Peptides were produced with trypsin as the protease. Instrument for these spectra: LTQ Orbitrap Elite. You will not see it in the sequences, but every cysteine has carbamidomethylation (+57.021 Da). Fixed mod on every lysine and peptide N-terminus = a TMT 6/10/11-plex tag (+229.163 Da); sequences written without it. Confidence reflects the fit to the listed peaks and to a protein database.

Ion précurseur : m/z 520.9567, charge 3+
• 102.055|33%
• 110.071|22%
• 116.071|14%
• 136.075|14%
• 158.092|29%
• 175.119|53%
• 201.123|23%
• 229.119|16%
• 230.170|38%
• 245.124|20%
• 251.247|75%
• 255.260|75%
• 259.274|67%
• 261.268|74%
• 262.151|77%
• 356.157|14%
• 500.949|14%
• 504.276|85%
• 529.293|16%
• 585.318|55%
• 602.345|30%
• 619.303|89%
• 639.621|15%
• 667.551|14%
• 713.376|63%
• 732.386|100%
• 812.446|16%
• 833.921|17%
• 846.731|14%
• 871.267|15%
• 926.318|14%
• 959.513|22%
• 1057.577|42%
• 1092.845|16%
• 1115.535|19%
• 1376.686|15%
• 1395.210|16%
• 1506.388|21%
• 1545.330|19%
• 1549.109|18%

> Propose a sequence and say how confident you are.
1. TRDQVIDLESR, 99%

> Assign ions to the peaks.
175.119,y1
262.151,y2
504.276,y4
619.303,y5
732.386,y6
959.513,y8
602.345,b3
1057.577,b7
529.293,b7++
158.092,y1-NH3
245.124,y2-NH3
585.318,b3-NH3
713.376,b4-NH3
812.446,b5-NH3
201.123,int ID-CO
229.119,int ID
102.055,imm. E
230.170,cleaved tag